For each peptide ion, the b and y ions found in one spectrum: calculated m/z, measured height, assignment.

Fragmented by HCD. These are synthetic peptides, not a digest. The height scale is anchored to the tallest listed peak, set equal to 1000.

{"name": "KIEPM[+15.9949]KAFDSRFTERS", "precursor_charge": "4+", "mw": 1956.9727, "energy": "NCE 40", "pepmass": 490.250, "mass": [106.050, 242.186, 262.151, 371.229, 391.194, 398.209, 407.728, 441.725, 448.562, 468.282, 492.241, 499.239, 529.924, 572.773, 608.291, 610.633, 615.317, 639.310, 672.339, 745.856, 794.383], "relInt": [64, 20, 58, 68, 30, 283, 8, 1000, 13, 30, 49, 83, 41, 263, 427, 19, 20, 92, 161, 18, 24], "label": ["y1+", "b2+", "y2+", "b3+", "y3+", "y6++", "b7++", "y7++", "y11+++", "b4+", "y4+", "y8++", "y13+++", "y9++", "y10++", "y15+++", "b5+", "y5+", "y11++", "y12++", "y13++"]}

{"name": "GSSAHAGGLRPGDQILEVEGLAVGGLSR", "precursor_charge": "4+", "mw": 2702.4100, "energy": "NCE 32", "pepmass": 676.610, "mass": [175.119, 262.151, 294.677, 330.195, 375.235, 431.209, 432.257, 440.189, 447.731, 489.278, 506.599, 511.226, 549.613, 568.247, 582.281, 588.346, 646.311, 659.383, 702.853, 738.353, 759.395, 772.468, 823.916, 829.489, 873.450, 937.971, 958.532, 966.482, 1023.024, 1057.600, 1058.543, 1136.588, 1163.555, 1186.643, 1291.614], "relInt": [143, 55, 19, 7, 32, 22, 207, 91, 8, 1000, 23, 102, 12, 10, 52, 531, 329, 472, 363, 24, 221, 49, 518, 178, 146, 61, 75, 287, 21, 18, 21, 26, 26, 12, 12], "label": ["y1+", "y2+", "y6++", "y7++", "y3+", "b14+++", "y4+", "b5+", "b10++", "y5+", "b16+++", "b6+", "b17+++", "b7+", "b13++", "y6+", "b14++", "y7+", "b15++", "b9+", "b16++", "y8+", "b17++", "y9+", "b18++", "b19++", "y10+", "b20++", "b21++", "y11+", "b22++", "b24++", "b13+", "y12+", "b14+"]}

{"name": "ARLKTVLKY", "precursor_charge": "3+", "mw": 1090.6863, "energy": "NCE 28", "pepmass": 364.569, "mass": [182.081, 228.146, 235.166, 261.668, 285.690, 310.176, 312.192, 335.224, 341.230, 391.766, 423.260, 432.781, 455.813, 469.325, 510.832, 522.329, 570.372, 623.376, 669.441, 782.525], "relInt": [314, 285, 47, 62, 246, 414, 25, 78, 161, 46, 457, 6, 260, 1000, 10, 259, 71, 117, 119, 182], "label": ["y1+", "b2+", "b4++", "y4++", "b5++", "y2+", "y5++", "b6++", "b3+", "b7++", "y3+", "y7++", "b8++", "b4+", "y8++", "y4+", "b5+", "y5+", "b6+", "b7+"]}

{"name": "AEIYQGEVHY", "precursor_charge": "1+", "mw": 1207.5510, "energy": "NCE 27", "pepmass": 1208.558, "mass": [201.087, 314.171, 319.140, 418.208, 477.234, 547.251, 604.273, 605.293, 662.314, 732.331, 791.357, 890.425, 895.394, 1008.479, 1027.484, 1137.521], "relInt": [64, 222, 1000, 433, 114, 108, 524, 136, 100, 168, 394, 360, 239, 170, 686, 13], "label": ["b2+", "b3+", "y2+", "y3+", "b4+", "y4+", "y5+", "b5+", "b6+", "y6+", "b7+", "b8+", "y7+", "y8+", "b9+", "y9+"]}

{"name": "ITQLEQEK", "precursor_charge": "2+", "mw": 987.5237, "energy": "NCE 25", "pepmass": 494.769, "mass": [147.113, 215.139, 267.132, 276.155, 323.674, 343.198, 387.703, 404.214, 438.227, 456.282, 533.257, 585.324, 646.341, 713.383, 774.399, 842.425, 875.447], "relInt": [65, 812, 3, 72, 2, 142, 326, 119, 538, 51, 311, 20, 617, 9, 1000, 14, 656], "label": ["y1+", "b2+", "y4++", "y2+", "y5++", "b3+", "y6++", "y3+", "y7++", "b4+", "y4+", "b5+", "y5+", "b6+", "y6+", "b7+", "y7+"]}

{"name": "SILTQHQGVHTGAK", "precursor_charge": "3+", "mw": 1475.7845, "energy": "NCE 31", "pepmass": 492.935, "mass": [147.113, 201.123, 218.150, 257.143, 275.171, 314.207, 376.219, 399.217, 415.255, 467.746, 513.278, 531.776, 551.294, 582.299, 612.346, 630.328, 638.841, 665.847, 669.368, 695.383, 797.426, 934.485, 964.521, 1062.544], "relInt": [28, 230, 13, 11, 54, 22, 78, 3, 6, 206, 74, 56, 5, 369, 20, 148, 1000, 3, 142, 18, 97, 122, 3, 13], "label": ["y1+", "b2+", "y2+", "y5++", "y3+", "b3+", "y4+", "y8++", "b4+", "y9++", "y5+", "y10++", "b10++", "y11++", "y6+", "b12++", "y12++", "b13++", "y7+", "y13++", "y8+", "y9+", "b9+", "y10+"]}

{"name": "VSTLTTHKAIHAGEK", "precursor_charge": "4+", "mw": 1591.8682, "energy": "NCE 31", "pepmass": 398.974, "mass": [147.113, 167.092, 187.108, 271.140, 276.155, 330.854, 333.177, 363.201, 364.537, 398.219, 404.214, 427.248, 435.914, 469.597, 470.267, 495.778, 498.607, 541.273, 546.301, 596.825, 653.367, 654.357, 703.891, 725.394, 853.489, 990.548], "relInt": [240, 26, 156, 146, 31, 37, 214, 30, 22, 90, 377, 74, 120, 56, 69, 617, 104, 341, 394, 1000, 833, 336, 92, 542, 357, 85], "label": ["y1+", "y3++", "b2+", "y5++", "y2+", "y9+++", "y3+", "y7++", "y10+++", "y11+++", "y4+", "y8++", "y12+++", "y13+++", "b9++", "y9++", "y14+++", "y5+", "y10++", "y11++", "y12++", "y6+", "y13++", "y7+", "y8+", "y9+"]}

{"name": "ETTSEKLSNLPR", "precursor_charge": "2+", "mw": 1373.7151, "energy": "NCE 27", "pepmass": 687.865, "mass": [175.119, 272.172, 499.299, 522.296, 548.220, 572.820, 586.331, 623.344, 699.415, 789.399, 827.510, 956.552, 1043.584, 1144.632], "relInt": [156, 315, 175, 334, 146, 1000, 750, 514, 670, 339, 563, 236, 217, 140], "label": ["y1+", "y2+", "y4+", "y9++", "b5+", "y10++", "y5+", "y11++", "y6+", "b7+", "y7+", "y8+", "y9+", "y10+"]}

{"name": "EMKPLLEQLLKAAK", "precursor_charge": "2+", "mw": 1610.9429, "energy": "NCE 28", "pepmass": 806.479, "mass": [147.113, 218.150, 261.090, 289.187, 389.185, 417.282, 530.366, 599.322, 612.390, 643.450, 676.437, 697.907, 712.406, 733.426, 741.957, 771.509, 841.449, 900.551, 1013.635, 1082.591, 1126.719, 1195.676, 1223.772, 1323.771, 1394.808], "relInt": [66, 67, 55, 145, 66, 102, 40, 24, 237, 21, 352, 64, 53, 82, 125, 57, 37, 132, 98, 20, 41, 55, 1000, 29, 24], "label": ["y1+", "y2+", "b2+", "y3+", "b3+", "y4+", "y5+", "b5+", "y11++", "y6+", "y12++", "b12++", "b6+", "b13++", "y13++", "y7+", "b7+", "y8+", "y9+", "b9+", "y10+", "b10+", "y11+", "b11+", "b12+"]}

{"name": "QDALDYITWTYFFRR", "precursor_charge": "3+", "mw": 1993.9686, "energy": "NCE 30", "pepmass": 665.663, "mass": [175.119, 244.093, 315.130, 445.238, 538.277, 588.801, 645.343, 726.875, 784.388, 840.930, 876.449, 889.468, 933.962], "relInt": [73, 89, 69, 16, 67, 209, 284, 657, 1000, 268, 394, 16, 146], "label": ["y1+", "b2+", "b3+", "y6++", "y7++", "y8++", "y9++", "y10++", "y11++", "y12++", "y13++", "y6+", "y14++"]}